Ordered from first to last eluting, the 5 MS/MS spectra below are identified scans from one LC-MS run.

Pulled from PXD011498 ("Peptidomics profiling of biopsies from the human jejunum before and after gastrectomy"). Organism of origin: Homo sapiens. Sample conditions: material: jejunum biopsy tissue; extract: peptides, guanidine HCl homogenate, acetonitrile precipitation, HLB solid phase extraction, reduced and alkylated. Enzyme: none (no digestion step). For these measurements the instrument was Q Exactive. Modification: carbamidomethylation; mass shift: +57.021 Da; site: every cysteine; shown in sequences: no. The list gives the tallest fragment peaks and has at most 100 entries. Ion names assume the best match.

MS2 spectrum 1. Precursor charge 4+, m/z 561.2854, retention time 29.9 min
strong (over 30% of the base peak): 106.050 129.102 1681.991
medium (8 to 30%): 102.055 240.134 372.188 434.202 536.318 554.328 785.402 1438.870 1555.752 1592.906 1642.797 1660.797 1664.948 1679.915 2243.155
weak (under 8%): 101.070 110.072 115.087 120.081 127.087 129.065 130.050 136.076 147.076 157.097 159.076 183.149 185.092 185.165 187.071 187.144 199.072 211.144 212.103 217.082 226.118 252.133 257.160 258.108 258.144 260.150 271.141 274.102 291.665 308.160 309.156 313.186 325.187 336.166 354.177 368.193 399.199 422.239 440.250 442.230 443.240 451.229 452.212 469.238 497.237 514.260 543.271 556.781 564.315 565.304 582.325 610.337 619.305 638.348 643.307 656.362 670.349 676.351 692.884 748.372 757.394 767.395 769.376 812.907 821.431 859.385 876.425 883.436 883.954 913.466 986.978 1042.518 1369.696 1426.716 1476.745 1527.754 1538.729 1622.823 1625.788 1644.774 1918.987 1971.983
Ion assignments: 106.050 -> y1+ +S | 619.305 -> y6+ | 1660.797 -> y15+ | 258.144 -> b2+ +EK | 372.188 -> b3+ +N | 469.238 -> b4+ +P | 582.325 -> b5+ +L | 291.665 -> b5++ | 217.082 -> y2-H2O+ | 274.102 -> y3-H2O+ | 859.385 -> y8-NH3+ | 1642.797 -> y15-H2O+ | 240.134 -> b2-H2O+ | 354.177 -> b3-H2O+ | 451.229 -> b4-H2O+ | 452.212 -> b4-NH3+ | 226.118 -> b4-H2O++ | 564.315 -> b5-H2O+ | 565.304 -> b5-NH3+ | 610.337 -> b11-H2O++ | 102.055 -> a1+ | 554.328 -> a5+ | 556.781 -> p-H2O++++ | 258.108 -> internal-AGE | 313.186 -> internal-PSK | 325.187 -> internal-NPL | 422.239 -> internal-NPLP | 442.230 -> internal-PSKE | 514.260 -> internal-QEKQ | 656.362 -> internal-PSKETI | 101.070 -> imm(Q)
Peptide candidates: {"EKNPLPSKETIEQEKQAGES": "90%"}

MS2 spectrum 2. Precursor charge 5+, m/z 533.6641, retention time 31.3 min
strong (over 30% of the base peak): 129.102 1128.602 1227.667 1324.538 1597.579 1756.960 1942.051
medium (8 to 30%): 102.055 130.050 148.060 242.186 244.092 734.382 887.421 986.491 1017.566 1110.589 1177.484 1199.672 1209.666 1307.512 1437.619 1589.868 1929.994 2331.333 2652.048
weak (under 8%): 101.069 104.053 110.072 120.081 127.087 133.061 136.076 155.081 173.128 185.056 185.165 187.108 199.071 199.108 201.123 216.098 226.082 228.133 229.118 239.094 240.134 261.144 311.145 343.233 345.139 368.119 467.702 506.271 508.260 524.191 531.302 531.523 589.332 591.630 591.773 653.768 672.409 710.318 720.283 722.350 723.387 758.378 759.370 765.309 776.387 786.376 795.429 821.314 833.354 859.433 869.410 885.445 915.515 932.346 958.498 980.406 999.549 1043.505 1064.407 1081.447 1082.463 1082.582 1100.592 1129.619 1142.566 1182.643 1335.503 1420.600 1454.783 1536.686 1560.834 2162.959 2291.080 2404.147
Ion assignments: 148.060 -> y1+ +E | 261.144 -> y2+ +L | 765.309 -> y6+ | 980.406 -> y8+ +SQ | 1081.447 -> y9+ +T | 1324.538 -> y11+ +NE | 1437.619 -> y12+ +I | 1536.686 -> y13+ +V | 242.186 -> b2+ +IK | 343.233 -> b3+ +T | 1128.602 -> b10+ | 1227.667 -> b11+ +V | 1454.783 -> b13+ +IN | 2404.147 -> b21+ | 130.050 -> y1-H2O+ | 1307.512 -> y11-NH3+ | 653.768 -> y11-H2O++ | 1420.600 -> y12-NH3+ | 1110.589 -> b10-H2O+ | 1209.666 -> b11-H2O+ | 1199.672 -> a11+ | 173.128 -> internal-TV-CO | 201.123 -> internal-TV | 216.098 -> internal-SQ | 226.082 -> internal-NE-H2O | 228.133 -> internal-QV | 229.118 -> internal-VE | 244.092 -> internal-NE | 345.139 -> internal-NET | 368.119 -> internal-HDD | 101.069 -> imm(Q) | 102.055 -> imm(E) | 110.072 -> imm(H)
Peptide candidates: {"IKTVETRDGQVINETSQHHDDLE": "99%"}

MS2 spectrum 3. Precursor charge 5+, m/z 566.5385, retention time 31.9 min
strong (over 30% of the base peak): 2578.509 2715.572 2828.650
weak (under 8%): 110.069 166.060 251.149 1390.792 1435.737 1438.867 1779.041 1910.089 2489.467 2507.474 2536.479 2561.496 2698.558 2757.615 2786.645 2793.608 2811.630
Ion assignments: 1438.867 -> y12+ | 1779.041 -> y15+ +PKD | 1910.089 -> y16+ +M | 2507.474 -> y21+ | 2578.509 -> y22+ +A | 2715.572 -> y23+ +H | 251.149 -> b2+ +IH | 1390.792 -> b12+ | 2489.467 -> y21-H2O+ | 2561.496 -> y22-NH3+ | 2698.558 -> y23-NH3+ | 2828.650 -> p+ | 110.069 -> imm(H)
Peptide candidates: {"IHAKRVTIMPKDIQLARRIRGERA": "90%"}

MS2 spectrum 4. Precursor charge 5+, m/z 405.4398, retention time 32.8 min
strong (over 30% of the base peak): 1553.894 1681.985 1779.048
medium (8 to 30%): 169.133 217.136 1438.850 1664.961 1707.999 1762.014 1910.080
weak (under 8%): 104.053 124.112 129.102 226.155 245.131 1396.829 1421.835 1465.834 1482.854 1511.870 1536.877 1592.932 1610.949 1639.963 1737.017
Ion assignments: 1553.894 -> y13+ | 1681.985 -> y14+ +K | 1779.048 -> y15+ +P | 1910.080 -> y16+ +M | 245.131 -> b2+ +IM | 1421.835 -> y12-NH3+ | 1536.877 -> y13-NH3+ | 1664.961 -> y14-NH3+ | 1762.014 -> y15-NH3+ | 217.136 -> a2+ | 226.155 -> internal-PK | 104.053 -> imm(M)
Peptide candidates: {"IMPKDIQLARRIRGERA": "90%"}

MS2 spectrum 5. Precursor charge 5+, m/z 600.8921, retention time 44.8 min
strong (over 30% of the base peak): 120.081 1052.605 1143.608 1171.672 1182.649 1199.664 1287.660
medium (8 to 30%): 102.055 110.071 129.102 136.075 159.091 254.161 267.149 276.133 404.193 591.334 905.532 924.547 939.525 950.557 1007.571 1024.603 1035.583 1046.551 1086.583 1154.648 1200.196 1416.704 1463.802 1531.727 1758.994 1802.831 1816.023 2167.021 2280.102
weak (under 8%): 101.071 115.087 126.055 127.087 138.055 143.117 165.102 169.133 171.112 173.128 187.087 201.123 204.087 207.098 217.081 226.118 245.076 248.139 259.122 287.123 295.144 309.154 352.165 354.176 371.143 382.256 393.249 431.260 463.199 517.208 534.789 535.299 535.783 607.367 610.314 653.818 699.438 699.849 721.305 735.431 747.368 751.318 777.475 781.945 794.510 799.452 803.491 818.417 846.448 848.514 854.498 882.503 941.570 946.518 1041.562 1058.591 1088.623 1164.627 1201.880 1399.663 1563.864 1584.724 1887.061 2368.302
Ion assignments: 610.314 -> y4+ | 747.368 -> y5+ +H | 846.448 -> y6+ +V | 1046.551 -> y8+ +SI | 1143.608 -> y9+ +P | 1287.660 -> y11+ +SG | 1416.704 -> y12+ +E | 1531.727 -> y13+ +D | 2167.021 -> y18+ | 2280.102 -> y19+ +I | 276.133 -> b2+ +FQ | 404.193 -> b3+ +Q | 721.305 -> b5+ +MW | 653.818 -> b10++ | 1584.724 -> b12+ +YD | 1399.663 -> y12-NH3+ | 699.849 -> y12-H2O++ | 248.139 -> a2+ | 101.071 -> imm(Q) | 102.055 -> imm(E) | 110.071 -> imm(H) | 120.081 -> imm(F) | 136.075 -> imm(Y) | 159.091 -> imm(W)
Peptide candidates: {"FQQMWISKQEYDESGPSIVHRKCF": "90%"}